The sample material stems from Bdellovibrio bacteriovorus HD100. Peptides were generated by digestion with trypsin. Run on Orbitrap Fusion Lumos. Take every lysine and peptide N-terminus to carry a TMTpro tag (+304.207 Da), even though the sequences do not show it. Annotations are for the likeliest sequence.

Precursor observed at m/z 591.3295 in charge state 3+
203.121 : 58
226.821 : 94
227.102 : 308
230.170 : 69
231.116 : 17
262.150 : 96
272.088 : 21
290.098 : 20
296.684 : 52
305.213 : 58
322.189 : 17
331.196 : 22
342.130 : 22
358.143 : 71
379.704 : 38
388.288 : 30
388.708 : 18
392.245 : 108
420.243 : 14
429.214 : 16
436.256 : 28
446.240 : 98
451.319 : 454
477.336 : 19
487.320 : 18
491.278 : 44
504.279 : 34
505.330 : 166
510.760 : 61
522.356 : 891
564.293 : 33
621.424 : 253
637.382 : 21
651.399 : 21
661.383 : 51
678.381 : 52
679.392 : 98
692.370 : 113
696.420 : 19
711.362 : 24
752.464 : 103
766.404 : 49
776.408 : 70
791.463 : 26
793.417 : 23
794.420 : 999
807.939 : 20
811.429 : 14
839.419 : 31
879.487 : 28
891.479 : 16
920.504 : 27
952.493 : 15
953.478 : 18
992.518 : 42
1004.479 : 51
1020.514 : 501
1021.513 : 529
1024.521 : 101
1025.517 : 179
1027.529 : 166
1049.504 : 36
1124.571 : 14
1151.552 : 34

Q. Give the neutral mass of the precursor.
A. 1770.967 Da, which is the difference m/z − 1.00728 multiplied by 3.

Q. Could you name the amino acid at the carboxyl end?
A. K = lysine.

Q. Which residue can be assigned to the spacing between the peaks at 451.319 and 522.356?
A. The peaks are 71.037 apart, matching alanine (A) with residue mass 71.037.

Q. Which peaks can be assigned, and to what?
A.
203.121	internal MV-28
227.102	internal PE
231.116	internal MV
272.088	internal SSD-18
290.098	internal SSD
305.213	intact tag
342.130	internal DPE
358.143	internal PEM
392.245	b1
451.319	y1
477.336	a2
487.320	b2-18
505.330	b2
522.356	y2
621.424	y3
651.399	a4
661.383	b4-18
679.392	b4
752.464	y4
776.408	b5-18
794.420	b5
891.479	b6
992.518	a7
1020.514	b7
1021.513	b7 M+1
1151.552	b8

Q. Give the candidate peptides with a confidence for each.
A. SISSDPEMVAK
Confidence: confident
Also possible: -
Likely also present: MIEIESR, 2+, precursor 591.33. Ions: y2 262.150, y4 504.279, b3 678.381, b4 791.463, b5 920.504